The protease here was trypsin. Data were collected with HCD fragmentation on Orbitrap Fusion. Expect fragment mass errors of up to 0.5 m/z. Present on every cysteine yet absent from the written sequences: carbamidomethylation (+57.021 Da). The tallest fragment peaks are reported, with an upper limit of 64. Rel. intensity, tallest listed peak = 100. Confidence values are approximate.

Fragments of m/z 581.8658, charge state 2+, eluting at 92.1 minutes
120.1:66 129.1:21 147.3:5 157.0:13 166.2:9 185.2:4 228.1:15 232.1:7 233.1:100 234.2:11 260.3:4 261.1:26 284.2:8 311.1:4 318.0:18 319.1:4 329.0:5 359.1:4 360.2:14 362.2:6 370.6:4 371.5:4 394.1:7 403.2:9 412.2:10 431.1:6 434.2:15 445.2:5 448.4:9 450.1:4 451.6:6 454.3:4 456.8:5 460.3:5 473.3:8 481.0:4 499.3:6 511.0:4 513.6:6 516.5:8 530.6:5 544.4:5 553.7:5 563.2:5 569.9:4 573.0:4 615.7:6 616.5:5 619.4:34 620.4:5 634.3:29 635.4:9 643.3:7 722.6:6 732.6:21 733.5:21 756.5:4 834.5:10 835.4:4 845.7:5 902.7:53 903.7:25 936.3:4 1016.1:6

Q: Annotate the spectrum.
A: 147.3: y1 +K; 260.3: y2 +I; 619.4: y5 +PYV; 732.6: y6 +L; 845.7: y7 +L; 902.7: y8 +G; 261.1: b2 +FL; 318.0: b3 +G; 544.4: b5 +LL; 129.1: y1-H2O; 233.1: a2; 403.2: a4; 573.0: parent-H2O(2+); 620.4: y5 isotope

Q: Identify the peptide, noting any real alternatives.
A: FLGLLPYVIK
Assignment confidence: 99%

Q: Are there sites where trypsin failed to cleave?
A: No missed sites.